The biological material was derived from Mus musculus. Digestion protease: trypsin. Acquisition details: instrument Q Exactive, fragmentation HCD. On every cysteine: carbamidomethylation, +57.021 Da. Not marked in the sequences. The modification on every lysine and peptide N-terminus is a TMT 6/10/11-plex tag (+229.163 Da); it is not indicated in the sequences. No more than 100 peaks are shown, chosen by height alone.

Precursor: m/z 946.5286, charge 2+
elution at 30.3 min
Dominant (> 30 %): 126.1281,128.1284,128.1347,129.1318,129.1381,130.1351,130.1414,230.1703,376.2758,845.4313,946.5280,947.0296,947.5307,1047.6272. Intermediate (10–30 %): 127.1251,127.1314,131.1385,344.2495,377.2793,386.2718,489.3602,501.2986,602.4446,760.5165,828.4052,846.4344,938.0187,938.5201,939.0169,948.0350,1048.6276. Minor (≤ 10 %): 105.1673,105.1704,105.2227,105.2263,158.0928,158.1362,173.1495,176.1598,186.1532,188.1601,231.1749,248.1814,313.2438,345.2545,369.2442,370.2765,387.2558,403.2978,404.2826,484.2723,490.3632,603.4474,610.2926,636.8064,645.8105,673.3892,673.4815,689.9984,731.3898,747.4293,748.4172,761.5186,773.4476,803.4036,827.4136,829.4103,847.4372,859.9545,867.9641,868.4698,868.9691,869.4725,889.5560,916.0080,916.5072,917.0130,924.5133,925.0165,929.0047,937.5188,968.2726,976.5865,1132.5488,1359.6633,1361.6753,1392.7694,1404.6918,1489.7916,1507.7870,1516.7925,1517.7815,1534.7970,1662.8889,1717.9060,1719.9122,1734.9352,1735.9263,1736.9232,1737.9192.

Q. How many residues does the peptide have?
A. The peptide has 14 residues.

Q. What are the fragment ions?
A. [(376.2758, "y1 +K"), (489.3602, "y2 +L"), (602.4446, "y3 +L"), (673.4815, "y4 +A"), (760.5165, "y5 +S"), (889.5560, "y6 +E"), (976.5865, "y7 +S"), (1047.6272, "y8 +A"), (386.2718, "b1 +R"), (501.2986, "b2 +D"), (673.3892, "b4 +TA"), (845.4313, "b6 +GD"), (1132.5488, "b9 +ASE"), (610.2926, "b10 2+ +S"), (645.8105, "b11 2+ +A"), (1516.7925, "b13 +LL"), (484.2723, "b2-NH3"), (828.4052, "b6-NH3"), (636.8064, "b11-H2O 2+"), (937.5188, "p-H2O 2+"), (938.0187, "p-NH3 2+"), (946.5280, "p 2+"), (230.1703, "whole tag"), (126.1281, "tag reporter"), (127.1251, "tag reporter"), (127.1314, "tag reporter"), (128.1284, "tag reporter"), (128.1347, "tag reporter"), (129.1318, "tag reporter"), (129.1381, "tag reporter"), (130.1351, "tag reporter"), (130.1414, "tag reporter"), (131.1385, "tag reporter"), (231.1749, "whole tag 13C"), (377.2793, "y1 13C"), (490.3632, "y2 13C"), (603.4474, "y3 13C"), (761.5186, "y5 13C"), (829.4103, "b6-NH3 13C"), (846.4344, "b6 13C"), (847.4372, "b6 13C2"), (938.5201, "p-NH3 2+ 13C"), (939.0169, "p-NH3 2+ 13C2"), (947.0296, "p 2+ 13C"), (947.5307, "p 2+ 13C2"), (948.0350, "p 2+ 13C3"), (1048.6276, "y8 13C")]

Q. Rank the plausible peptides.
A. RDTAGDASESALLK
Probability correct: 99%
Other possibilities: none close

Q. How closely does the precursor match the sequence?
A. The calculated value is m/z 946.5281, and the resulting error is +0.5 ppm.

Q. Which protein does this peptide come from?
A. Sodium/potassium-transporting ATPase subunit alpha-2 (Atp1a2, Q6PIE5), residues 443 to 456.